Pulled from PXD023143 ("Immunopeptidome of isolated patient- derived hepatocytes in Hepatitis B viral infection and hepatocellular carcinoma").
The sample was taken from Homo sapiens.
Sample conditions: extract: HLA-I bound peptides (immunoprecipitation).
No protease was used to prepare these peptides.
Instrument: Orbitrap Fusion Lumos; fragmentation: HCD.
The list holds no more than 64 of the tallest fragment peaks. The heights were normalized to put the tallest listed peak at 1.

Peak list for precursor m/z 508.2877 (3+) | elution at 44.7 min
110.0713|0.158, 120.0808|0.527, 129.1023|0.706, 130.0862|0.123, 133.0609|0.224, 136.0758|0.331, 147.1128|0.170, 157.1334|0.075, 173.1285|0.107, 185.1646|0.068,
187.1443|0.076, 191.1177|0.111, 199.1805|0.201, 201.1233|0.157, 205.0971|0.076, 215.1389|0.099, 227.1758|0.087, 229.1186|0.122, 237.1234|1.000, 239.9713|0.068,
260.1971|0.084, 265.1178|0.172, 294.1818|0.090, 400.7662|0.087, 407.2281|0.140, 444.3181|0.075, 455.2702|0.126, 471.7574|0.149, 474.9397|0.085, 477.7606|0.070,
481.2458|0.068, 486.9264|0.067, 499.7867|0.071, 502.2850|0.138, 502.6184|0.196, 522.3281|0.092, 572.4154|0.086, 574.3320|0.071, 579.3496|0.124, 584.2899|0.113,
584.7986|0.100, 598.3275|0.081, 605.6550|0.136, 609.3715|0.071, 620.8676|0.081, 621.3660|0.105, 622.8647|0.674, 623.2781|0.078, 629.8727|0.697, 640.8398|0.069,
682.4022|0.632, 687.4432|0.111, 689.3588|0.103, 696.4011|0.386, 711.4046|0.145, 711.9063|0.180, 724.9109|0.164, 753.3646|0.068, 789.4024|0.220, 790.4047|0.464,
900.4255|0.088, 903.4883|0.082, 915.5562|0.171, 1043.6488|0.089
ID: TYTNKDLDKALLK, 99%
Calculated monoisotopic mass: 1521.8403 Da; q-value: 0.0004; Organism: Homo sapiens; Residues whose order the peaks leave open: none
Fragment ions:
mz,ion
237.1234,a2
129.1023,y1-H2O
629.8727,y11^2
136.0758,imm(Y)
502.6184,parent-H2O^3+i
711.9063,y12^2+i
265.1178,b2
915.5562,y8
147.1128,y1
711.4046,y12^2
502.2850,parent-H2O^3
579.3496,y10^2
130.0862,y1-NH3
687.4432,y6
621.3660,y11-H2O^2+i
522.3281,y9^2
1043.6488,y9
400.7662,y7^2
572.4154,y5
260.1971,y2
620.8676,y11-H2O^2
187.1443,y3^2
444.3181,y4